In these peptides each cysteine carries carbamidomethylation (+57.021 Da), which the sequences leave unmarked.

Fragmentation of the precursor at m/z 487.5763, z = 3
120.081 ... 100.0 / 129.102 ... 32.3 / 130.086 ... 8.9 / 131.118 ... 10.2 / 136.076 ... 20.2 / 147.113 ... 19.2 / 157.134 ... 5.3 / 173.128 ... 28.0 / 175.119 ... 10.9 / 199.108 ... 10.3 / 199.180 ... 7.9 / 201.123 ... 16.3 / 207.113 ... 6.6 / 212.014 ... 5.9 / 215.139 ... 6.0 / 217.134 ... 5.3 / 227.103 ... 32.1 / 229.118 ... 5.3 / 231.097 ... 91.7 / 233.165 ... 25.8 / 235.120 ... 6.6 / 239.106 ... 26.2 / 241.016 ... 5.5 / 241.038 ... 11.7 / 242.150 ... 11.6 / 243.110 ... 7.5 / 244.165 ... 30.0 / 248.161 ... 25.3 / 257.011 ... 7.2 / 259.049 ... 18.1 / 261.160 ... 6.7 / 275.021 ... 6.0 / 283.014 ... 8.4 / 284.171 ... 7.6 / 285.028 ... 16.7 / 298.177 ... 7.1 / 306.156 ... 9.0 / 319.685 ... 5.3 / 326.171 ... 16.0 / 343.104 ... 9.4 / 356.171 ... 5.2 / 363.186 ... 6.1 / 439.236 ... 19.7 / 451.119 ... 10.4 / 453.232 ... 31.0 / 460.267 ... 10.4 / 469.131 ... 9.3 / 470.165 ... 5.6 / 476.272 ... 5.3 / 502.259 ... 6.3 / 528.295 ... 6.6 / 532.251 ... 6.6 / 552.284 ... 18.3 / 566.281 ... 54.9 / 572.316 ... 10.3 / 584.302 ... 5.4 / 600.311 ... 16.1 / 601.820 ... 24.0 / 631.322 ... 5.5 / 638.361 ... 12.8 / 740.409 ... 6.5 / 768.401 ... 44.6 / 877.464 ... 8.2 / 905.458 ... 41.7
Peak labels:
231.097,y2 +PD
600.311,b6
768.401,b8 +PA
905.458,b9 +H
453.232,b9++
566.281,b11++ +PE
572.316,a6
740.409,a8
877.464,a9
306.156,int PAH
326.171,int PEV
532.251,int PAHPE
631.322,int PAHPEV
Leading candidate: RGESGLPAHPEVPD - 90%
Mods: none
Elemental formula: C62H97N19O22
Theoretical neutral mass: 1459.7056 Da
Precursor error: +1.0 ppm
Intensity explained: 32%
Backbone bonds with an ion: 5 of 13
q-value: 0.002
Protein match: LIM domain kinase 1 (LIMK1, P53667)
Residues: 634-647
Measured neutral mass: 1459.707 Da
Order taken from the database: R1-L6, P7-A8, P10-E11, P13-D14

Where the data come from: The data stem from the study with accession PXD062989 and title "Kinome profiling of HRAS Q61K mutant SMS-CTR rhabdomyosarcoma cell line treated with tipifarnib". The analysed material came from Homo sapiens. Sample details: strain: SMS-CTR; material: rhabdomyosarcoma cell line; genotype: HRAS Q61K mutant; extract: multiplexed kinase inhibitor bead enrichment. Protease used: trypsin. The fragmentation method was HCD, and the measurements were made on Q Exactive HF.